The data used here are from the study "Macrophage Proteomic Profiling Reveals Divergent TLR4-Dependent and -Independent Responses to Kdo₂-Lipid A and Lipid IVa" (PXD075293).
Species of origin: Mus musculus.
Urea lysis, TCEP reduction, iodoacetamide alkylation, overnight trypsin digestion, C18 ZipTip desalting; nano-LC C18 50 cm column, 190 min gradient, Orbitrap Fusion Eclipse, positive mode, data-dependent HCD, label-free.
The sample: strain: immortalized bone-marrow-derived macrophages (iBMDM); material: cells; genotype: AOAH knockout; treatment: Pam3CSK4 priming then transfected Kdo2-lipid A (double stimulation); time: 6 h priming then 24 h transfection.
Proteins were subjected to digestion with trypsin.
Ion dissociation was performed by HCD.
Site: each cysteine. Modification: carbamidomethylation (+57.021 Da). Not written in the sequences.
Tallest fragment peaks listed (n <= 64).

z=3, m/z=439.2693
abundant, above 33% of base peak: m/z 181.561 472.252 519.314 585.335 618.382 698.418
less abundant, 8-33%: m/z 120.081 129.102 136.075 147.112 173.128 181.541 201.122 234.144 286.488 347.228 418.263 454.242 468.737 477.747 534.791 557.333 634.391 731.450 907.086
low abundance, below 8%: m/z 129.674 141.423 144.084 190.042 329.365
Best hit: RVESLLVTAISK (99%)
PTMs: none
Elemental formula: C58H106N16O18
Intensity explained: 64%
Backbone bonds with an ion: 8 of 11
Source protein: ATP-dependent RNA helicase DHX15 (Dhx15, O35286)
Protein positions: 452-463
Fragment annotation: 147.112 (y1), 234.144 (y2), 347.228 (y3), 418.263 (y4), 519.314 (y5), 618.382 (y6), 472.252 (b4), 585.335 (b5), 698.418 (b6), 129.102 (y1-H2O), 201.122 (y4-NH3++), 120.081 (b2-NH3++), 454.242 (b4-H2O)